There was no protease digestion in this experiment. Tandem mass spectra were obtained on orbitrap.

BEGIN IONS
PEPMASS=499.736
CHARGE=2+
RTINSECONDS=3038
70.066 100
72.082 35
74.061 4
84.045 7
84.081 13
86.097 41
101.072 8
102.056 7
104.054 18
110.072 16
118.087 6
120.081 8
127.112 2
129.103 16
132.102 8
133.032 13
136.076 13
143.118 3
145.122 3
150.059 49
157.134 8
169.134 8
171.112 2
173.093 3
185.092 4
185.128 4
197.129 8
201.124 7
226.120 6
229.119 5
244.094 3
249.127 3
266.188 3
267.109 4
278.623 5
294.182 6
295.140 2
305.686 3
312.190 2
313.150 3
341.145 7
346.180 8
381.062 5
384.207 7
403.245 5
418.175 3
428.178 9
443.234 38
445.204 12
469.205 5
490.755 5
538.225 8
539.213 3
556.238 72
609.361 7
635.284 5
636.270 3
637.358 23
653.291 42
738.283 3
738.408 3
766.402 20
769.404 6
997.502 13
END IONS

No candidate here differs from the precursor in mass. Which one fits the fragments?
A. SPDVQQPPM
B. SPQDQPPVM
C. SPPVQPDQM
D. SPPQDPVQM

SPQDQPPVM (B).

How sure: 99%
Ions assigned: imm(P) = 70.066 | imm(V) = 72.082 | imm(Q-NH3) = 84.045 | imm(Q) = 101.072 | imm(M) = 104.054 | y1 = 150.059 | int. PV-CO = 169.134 | b2 = 185.092 | int. PV = 197.129 | int. PQ = 226.120 | int. QD = 244.094 | y2 = 249.127 | int. PPV = 294.182 | b3-H2O = 295.140 | b3 = 313.150 | int. PQD = 341.145 | y3 = 346.180 | b4 = 428.178 | y4 = 443.234 | int. PQDQ = 469.205 | b5-H2O = 538.225 | b5-NH3 = 539.213 | b5 = 556.238 | b6-H2O = 635.284 | b6-NH3 = 636.270 | b6 = 653.291